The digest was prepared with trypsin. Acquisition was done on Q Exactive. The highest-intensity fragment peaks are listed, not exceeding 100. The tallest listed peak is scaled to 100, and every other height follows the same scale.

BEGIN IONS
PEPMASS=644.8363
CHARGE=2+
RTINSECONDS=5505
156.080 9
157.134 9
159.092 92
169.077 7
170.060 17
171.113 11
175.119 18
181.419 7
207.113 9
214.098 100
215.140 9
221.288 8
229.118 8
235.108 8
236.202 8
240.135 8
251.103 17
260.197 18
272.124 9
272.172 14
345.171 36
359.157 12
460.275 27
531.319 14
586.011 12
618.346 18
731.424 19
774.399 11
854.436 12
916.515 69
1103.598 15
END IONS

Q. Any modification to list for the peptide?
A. Modifications to report: none.

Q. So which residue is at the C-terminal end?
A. K, lysine.

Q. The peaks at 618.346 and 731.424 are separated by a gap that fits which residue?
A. The interval measures 113.078 and matches leucine or isoleucine (L/I), residue mass 113.084.

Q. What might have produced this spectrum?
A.
- WWGQLSAAEIK, probability 99%

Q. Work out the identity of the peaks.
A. [(260.197, "y2"), (460.275, "y4"), (531.319, "y5"), (618.346, "y6"), (731.424, "y7"), (916.515, "y9"), (345.171, "a2"), (272.124, "internal AAE"), (359.157, "internal SAAE"), (159.092, "imm(W)")]

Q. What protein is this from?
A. Uncharacterized protein (THAPSDRAFT_8086, B8C8D3, Thalassiosira pseudonana), residues 139 to 149.